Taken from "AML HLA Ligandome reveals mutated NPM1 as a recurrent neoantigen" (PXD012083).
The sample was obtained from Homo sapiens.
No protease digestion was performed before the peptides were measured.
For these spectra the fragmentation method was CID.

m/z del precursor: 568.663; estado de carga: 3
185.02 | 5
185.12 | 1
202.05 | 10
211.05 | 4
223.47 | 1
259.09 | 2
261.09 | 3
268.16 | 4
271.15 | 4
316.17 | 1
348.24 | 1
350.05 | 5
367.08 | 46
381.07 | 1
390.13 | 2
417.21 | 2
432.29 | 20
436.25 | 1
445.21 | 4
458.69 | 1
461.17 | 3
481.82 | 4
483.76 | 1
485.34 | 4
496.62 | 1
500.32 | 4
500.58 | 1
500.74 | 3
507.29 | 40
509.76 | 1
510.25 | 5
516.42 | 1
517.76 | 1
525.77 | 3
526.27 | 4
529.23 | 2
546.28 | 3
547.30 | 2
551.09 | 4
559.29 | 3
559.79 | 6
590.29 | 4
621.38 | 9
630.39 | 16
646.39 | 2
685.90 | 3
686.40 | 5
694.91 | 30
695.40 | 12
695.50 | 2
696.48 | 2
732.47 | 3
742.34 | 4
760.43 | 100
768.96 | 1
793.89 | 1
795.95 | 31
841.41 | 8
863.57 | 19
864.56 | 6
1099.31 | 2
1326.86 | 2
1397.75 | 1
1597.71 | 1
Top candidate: IAMEEPAVPAPLPKKI [0.99]
Theoretical neutral mass: 1702.9692 Da
Bonds covered: 8 of 15
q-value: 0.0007
Residues the ladder does not order: E5-A7, P9-A10, P11-L12, P13-I16
Peak labels:
259.09 EE internal
261.09 ME internal
268.16 PAV internal
316.17 b3
348.24 y6 2+
390.13 MEE internal
417.21 a4
432.29 y8 2+
436.25 PAVPA internal
445.21 b4
461.17 AMEE internal
481.82 y9 2+
485.34 y4
507.29 y14 3+
621.38 y12-H2O 2+
630.39 y12 2+
685.90 y13-H2O 2+
686.40 y13-NH3 2+
694.91 y13 2+
742.34 b7
760.43 y14 2+
795.95 y15 2+
841.41 b8
863.57 y8